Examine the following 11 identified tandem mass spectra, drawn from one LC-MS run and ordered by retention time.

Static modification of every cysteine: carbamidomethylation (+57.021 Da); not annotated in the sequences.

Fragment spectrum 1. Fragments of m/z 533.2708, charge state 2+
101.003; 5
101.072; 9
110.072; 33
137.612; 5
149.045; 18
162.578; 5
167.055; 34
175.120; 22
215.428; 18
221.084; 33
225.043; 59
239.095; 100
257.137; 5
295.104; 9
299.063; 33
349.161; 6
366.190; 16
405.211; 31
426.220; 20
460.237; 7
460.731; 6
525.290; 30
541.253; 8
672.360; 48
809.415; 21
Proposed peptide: AGQHFVNHR, probability 99%
Cleavages seen: 5 of 8
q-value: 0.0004
Order taken from the database: A1-Q3, N7-H8
Fragment annotation: y1 (175.120) | y3 (426.220) | y4 (525.290) | y5 (672.360) | y6 (809.415) | y6²⁺ (405.211) | b5 (541.253) | y7-NH3²⁺ (460.731) | a2 (101.072) | imm. H (110.072)

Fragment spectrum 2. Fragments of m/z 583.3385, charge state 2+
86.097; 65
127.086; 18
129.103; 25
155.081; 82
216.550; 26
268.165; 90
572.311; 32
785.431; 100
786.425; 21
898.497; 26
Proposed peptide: GPLLNVGRPDK, probability 90%
Cleavages seen: 4 of 10
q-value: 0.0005
Order taken from the database: G1-P2, N5-V6, G7-K11
Fragment annotation: y5 (572.311) | y7 (785.431) | y8 (898.497) | b2 (155.081) | b3 (268.165) | y1-H2O (129.103) | a2 (127.086) | imm. L/I (86.097)

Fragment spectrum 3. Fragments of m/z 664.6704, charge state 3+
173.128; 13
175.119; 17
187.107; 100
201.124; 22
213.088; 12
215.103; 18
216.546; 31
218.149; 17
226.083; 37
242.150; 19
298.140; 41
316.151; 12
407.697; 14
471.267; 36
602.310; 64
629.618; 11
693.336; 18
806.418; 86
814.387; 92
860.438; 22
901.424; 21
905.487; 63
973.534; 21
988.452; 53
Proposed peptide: AGQHIADLVVSSPDMPAQR, probability 99%
Cleavages seen: 9 of 18
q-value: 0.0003
Order taken from the database: A1-D7, P13-D14, P16-Q18
Fragment annotation: y1 (175.119) | y4 (471.267) | y5 (602.310) | y7 (814.387) | y7²⁺ (407.697) | y8 (901.424) | y9 (988.452) | b7 (693.336) | b8 (806.418) | b9 (905.487) | internal VS (187.107) | internal PD (213.088)

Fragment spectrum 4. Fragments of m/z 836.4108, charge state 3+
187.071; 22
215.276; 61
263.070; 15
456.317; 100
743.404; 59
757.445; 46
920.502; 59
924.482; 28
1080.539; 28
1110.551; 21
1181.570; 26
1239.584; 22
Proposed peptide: LNRNPTIDGEESTCYSVDPVLK, probability 90%
Cleavages seen: 8 of 21
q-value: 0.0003
Order taken from the database: L1-D8, G9-E10, S16-D18, P19-K22
Fragment annotation: y4 (456.317) | y7 (757.445) | y8 (920.502) | y9 (1080.539) | y10 (1181.570) | b8 (924.482) | b10 (1110.551) | b11 (1239.584) | internal GE (187.071)

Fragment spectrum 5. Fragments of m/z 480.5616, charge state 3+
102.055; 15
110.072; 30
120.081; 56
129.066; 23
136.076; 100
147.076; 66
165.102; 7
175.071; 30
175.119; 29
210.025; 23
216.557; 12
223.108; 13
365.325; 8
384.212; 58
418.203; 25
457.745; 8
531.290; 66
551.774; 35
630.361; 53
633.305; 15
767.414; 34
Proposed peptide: SSYGMFHVLQDR, probability 99%
Cleavages seen: 8 of 11
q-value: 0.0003
Order taken from the database: G4-M5, Q10-D11
Fragment annotation: y1 (175.119) | y3 (418.203) | y4 (531.290) | y5 (630.361) | y6 (767.414) | y6²⁺ (384.212) | y7²⁺ (457.745) | y9²⁺ (551.774) | y10²⁺ (633.305) | b2 (175.071) | a2 (147.076) | imm. H (110.072) | imm. F (120.081) | imm. Y (136.076)

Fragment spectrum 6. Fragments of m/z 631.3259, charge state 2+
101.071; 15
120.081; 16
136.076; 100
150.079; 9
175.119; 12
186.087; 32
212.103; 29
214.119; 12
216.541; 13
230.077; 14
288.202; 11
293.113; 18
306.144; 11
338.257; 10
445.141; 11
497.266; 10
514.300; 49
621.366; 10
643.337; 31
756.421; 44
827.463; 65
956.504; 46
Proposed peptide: AAYEALEPELR, probability 99%
Cleavages seen: 7 of 10
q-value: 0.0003
Order taken from the database: A1-Y3, P8-E9
Fragment annotation: y1 (175.119) | y2 (288.202) | y4 (514.300) | y5 (643.337) | y6 (756.421) | y7 (827.463) | y8 (956.504) | b3 (306.144) | y4-NH3 (497.266) | internal YE (293.113) | imm. Y (136.076)

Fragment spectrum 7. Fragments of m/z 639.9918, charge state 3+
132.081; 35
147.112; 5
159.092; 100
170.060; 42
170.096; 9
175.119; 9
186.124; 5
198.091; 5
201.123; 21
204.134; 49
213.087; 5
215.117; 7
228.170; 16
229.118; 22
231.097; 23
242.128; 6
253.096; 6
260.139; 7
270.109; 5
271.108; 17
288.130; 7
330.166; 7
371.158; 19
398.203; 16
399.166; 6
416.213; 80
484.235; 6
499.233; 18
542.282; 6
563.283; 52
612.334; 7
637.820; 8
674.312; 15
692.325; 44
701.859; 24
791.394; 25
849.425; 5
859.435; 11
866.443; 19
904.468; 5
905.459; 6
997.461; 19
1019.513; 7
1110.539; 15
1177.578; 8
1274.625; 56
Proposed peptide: WTEVKPGTDLVEFPDGK, probability 99%
Cleavages seen: 13 of 16
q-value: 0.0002
Order taken from the database: E3-V4, G7-T8, P14-D15
Fragment annotation: y1 (147.112) | y2 (204.134) | y4 (416.213) | y5 (563.283) | y6 (692.325) | y7 (791.394) | y8 (904.468) | y9 (1019.513) | y11 (1177.578) | y12 (1274.625) | y12²⁺ (637.820) | y13²⁺ (701.859) | y16²⁺ (866.443) | b2 (288.130) | y2-H2O (186.124) | y4-H2O (398.203) | y6-H2O (674.312) | b3-H2O (399.166) | b9-NH3 (997.461) | b9-NH3²⁺ (499.233) | b10-NH3 (1110.539) | a2 (260.139) | internal EV-CO (201.123) | internal PD (213.087) | internal VK (228.170) | internal EV (229.118) | internal TE (231.097) | internal PDG (270.109) | internal TEV (330.166) | internal PGTD (371.158) | imm. W (159.092)

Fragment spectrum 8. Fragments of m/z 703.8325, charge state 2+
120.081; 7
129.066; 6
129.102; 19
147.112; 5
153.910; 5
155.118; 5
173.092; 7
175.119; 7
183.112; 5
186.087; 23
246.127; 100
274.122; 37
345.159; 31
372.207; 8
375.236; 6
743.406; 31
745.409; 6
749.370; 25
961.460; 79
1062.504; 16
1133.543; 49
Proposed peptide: CIATPDMMGVVGR, probability 90%
Cleavages seen: 5 of 12
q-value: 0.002
Order taken from the database: C1-I2, P5-D6, M7-G12
Fragment annotation: y1 (175.119) | y7 (749.370) | y9 (961.460) | y10 (1062.504) | y11 (1133.543) | b2 (274.122) | b3 (345.159) | a2 (246.127) | internal AT (173.092)

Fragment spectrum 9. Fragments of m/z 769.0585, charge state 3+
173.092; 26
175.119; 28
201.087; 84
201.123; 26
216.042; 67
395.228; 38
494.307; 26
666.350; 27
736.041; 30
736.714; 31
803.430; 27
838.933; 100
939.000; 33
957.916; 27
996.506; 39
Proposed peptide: EALDSLAADHDFLLKGDVFTK, probability 90%
Cleavages seen: 8 of 20
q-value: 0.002
Order taken from the database: E1-A2, S5-L6, A8-K15, G16-D17, F19-K21
Fragment annotation: y3 (395.228) | y4 (494.307) | y6 (666.350) | y14²⁺ (803.430) | y15²⁺ (838.933) | y17²⁺ (939.000) | y18²⁺ (996.506) | b2 (201.087) | a2 (173.092) | internal SL (201.123)

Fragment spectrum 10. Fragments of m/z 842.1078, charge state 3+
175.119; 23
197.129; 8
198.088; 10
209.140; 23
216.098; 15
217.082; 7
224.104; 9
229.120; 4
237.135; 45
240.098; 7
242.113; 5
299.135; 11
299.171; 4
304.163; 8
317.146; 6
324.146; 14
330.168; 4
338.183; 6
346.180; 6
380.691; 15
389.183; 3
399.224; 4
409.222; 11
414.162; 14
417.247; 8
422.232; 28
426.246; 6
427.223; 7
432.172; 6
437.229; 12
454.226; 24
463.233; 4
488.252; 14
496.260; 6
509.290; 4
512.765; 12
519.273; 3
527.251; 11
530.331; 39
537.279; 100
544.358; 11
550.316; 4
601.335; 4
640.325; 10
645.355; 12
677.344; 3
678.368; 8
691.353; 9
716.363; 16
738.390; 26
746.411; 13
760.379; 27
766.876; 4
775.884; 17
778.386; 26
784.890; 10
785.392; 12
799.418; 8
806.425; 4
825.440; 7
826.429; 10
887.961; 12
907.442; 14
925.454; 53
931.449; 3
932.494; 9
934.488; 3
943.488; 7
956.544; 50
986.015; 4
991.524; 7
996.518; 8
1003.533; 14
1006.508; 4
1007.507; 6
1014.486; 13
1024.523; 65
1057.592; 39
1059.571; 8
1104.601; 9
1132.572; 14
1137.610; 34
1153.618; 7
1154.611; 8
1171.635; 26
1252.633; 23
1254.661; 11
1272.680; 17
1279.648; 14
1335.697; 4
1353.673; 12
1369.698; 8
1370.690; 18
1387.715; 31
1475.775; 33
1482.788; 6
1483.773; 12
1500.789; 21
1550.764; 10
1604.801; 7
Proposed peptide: HVTAQPGSFVIDTNTIPTDLLER, probability 99%
Cleavages seen: 20 of 22
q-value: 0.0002
Order taken from the database: H1-V2, P6-G7
Fragment annotation: y1 (175.119) | y2 (304.163) | y3 (417.247) | y4 (530.331) | y5 (645.355) | y6 (746.411) | y7²⁺ (422.232) | y8 (956.544) | y9 (1057.592) | y10 (1171.635) | y11 (1272.680) | y12 (1387.715) | y13 (1500.789) | b2 (237.135) | b3 (338.183) | b4 (409.222) | b5 (537.279) | b7 (691.353) | b7²⁺ (346.180) | b8 (778.386) | b9 (925.454) | b9²⁺ (463.233) | b10 (1024.523) | b10²⁺ (512.765) | b11 (1137.610) | b12 (1252.633) | b13 (1353.673) | b13²⁺ (677.344) | b15²⁺ (784.890) | y7-NH3 (826.429) | y10-H2O (1153.618) | y10-NH3 (1154.611) | y11-H2O (1254.661) | y12-H2O (1369.698) | y12-NH3 (1370.690) | y13-H2O (1482.788) | y13-NH3 (1483.773) | y18-NH3²⁺ (986.015) | b5-H2O (519.273) | b8-H2O (760.379) | b8-H2O²⁺ (380.691) | b9-H2O (907.442) | b9-H2O²⁺ (454.226) | b10-H2O (1006.508) | b15-H2O (1550.764) | b15-H2O²⁺ (775.884) | a2 (209.140) | internal TN-H2O (198.088) | internal TN (216.098) | internal DT (217.082) | internal PGS-H2O (224.104) | internal ID (229.120) | internal PGS (242.113) | internal TNT-H2O (299.135) | internal TNT (317.146) | internal IDT (330.168) | internal PGSF (389.183) | internal IPTD (427.223) | internal DTNT (432.172) | internal PGSFV (488.252) | internal PGSFVI (601.335) | b15²⁺ iso1 (785.392)

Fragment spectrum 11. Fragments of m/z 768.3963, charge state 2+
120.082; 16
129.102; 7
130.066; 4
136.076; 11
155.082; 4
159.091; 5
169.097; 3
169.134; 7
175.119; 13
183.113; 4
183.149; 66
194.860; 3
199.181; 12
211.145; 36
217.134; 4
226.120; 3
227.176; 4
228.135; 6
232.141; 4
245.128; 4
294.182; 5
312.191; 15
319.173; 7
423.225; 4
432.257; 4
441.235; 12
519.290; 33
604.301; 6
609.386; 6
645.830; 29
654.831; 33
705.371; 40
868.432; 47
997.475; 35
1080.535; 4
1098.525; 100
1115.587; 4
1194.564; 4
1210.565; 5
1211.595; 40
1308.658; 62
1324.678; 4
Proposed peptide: AGVPLTEYWSLSGR, probability 99%
Cleavages seen: 10 of 13
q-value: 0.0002
Order taken from the database: A1-V3, P4-L5
Fragment annotation: y1 (175.119) | y2 (232.141) | y3 (319.173) | y4 (432.257) | y5 (519.290) | y6 (705.371) | y7 (868.432) | y8 (997.475) | y9 (1098.525) | y11 (1308.658) | y11²⁺ (654.831) | b3 (228.135) | y11-H2O²⁺ (645.830) | internal PL-CO (183.149) | internal PL (211.145) | internal PLT-H2O (294.182) | internal PLT (312.191) | internal PLTE (441.235) | internal PLTEY (604.301) | imm. Y (136.076) | imm. W (159.091)

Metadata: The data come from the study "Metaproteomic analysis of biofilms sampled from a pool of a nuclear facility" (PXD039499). Sample details: organism: biofilm bacterial community (Sphingomonas, Caulobacter, Acidovorax); material: biofilm scraped from pool wall; setting: storage pool for radioactive materials in a nuclear facility. The sample was digested using trypsin. Instrument for these spectra: Q Exactive HF.